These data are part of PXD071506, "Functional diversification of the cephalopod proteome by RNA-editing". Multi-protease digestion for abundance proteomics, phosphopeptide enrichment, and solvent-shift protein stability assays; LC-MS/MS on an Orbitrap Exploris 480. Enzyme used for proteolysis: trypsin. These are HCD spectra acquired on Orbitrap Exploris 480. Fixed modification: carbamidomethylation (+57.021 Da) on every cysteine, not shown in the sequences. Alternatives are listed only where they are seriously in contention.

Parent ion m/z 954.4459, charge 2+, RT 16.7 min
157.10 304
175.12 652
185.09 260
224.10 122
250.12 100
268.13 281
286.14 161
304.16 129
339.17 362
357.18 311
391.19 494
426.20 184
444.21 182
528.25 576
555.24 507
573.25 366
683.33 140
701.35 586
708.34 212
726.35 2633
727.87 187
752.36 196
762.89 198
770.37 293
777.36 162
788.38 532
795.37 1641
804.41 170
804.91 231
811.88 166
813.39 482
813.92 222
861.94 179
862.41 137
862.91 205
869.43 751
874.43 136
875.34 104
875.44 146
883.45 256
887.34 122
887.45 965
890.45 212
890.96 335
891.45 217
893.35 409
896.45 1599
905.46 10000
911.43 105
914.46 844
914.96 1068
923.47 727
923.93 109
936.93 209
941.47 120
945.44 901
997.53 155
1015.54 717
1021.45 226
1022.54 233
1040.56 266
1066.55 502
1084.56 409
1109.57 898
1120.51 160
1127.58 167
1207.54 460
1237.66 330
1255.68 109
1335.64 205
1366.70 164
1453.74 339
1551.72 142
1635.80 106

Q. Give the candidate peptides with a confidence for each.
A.
1) SPTASEKSVKS(ph)PTHSER (prob. 0.98)

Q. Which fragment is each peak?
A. y1 at 175.12, y2 at 304.16, y3 at 391.19, y4 at 528.25, y6 at 726.35, y7 at 893.35, y8 at 1021.45, y9 at 1120.51, y10 at 1207.54, y11 at 1335.64, y13 at 1551.72, y14^2+ at 811.88, y15^2+ at 862.41, b2 at 185.09, b3 at 286.14, b4 at 357.18, b5 at 444.21, b6 at 573.25, b7 at 701.35, b8 at 788.38, b9 at 887.45, b10 at 1015.54, y6-H2O at 708.34, y7-H3PO4 at 795.37, y7-H2O at 875.34, y8-H3PO4 at 923.47, y9-H3PO4 at 1022.54, y10-H3PO4 at 1109.57, y11-H3PO4 at 1237.66, y12-H3PO4 at 1366.70, y13-H3PO4 at 1453.74, y14-H3PO4^2+ at 762.89, y16-H3PO4^2+ at 861.94, b3-H2O at 268.13, b4-H2O at 339.17, b5-H2O at 426.20, b6-H2O at 555.24, b7-H2O at 683.33, b8-H2O at 770.37, b9-H2O at 869.43, b10-H2O at 997.53, b11-H3PO4 at 1084.56, b16-H3PO4 at 1635.80, a2 at 157.10, precursor-H3PO4^2+ at 905.46, precursor-H2O^2+ at 945.44, y15^2+ M+1 at 862.91

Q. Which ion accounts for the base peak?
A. The peak at m/z 905.46 is assigned to precursor-H3PO4^2+, which represents the whole peptide after loss of phosphoric acid.

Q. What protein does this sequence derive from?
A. Neurofilament protein (NF220, Q25388, Doryteuthis pealeii), residues 779 to 795.

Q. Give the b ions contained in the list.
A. b2, b3, b4, b5, b6, b7, b8, b9 and b10.

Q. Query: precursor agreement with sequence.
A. Referenced to the computed m/z of 954.4466, the error is -0.7 ppm.